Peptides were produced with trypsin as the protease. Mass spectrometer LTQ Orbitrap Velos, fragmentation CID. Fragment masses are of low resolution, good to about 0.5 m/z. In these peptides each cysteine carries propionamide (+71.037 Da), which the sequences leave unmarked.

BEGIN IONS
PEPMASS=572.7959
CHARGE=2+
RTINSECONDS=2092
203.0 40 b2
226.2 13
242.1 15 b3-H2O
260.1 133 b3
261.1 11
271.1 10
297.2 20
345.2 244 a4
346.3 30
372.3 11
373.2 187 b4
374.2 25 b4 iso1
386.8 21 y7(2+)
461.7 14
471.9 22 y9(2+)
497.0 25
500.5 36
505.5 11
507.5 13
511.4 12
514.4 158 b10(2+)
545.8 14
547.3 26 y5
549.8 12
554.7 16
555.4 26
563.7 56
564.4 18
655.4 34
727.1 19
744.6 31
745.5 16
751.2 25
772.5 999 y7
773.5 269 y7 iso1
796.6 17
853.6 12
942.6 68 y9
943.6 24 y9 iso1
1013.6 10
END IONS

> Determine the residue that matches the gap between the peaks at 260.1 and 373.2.
A gap of 113.1 fits leucine or isoleucine (L/I), residue mass 113.1.

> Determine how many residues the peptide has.
Number of residues: 11.

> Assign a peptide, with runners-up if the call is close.
1. MAGLPKPTGCV (confident)

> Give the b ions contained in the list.
b2, b3, b4 and b10.

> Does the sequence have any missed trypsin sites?
Count: 0.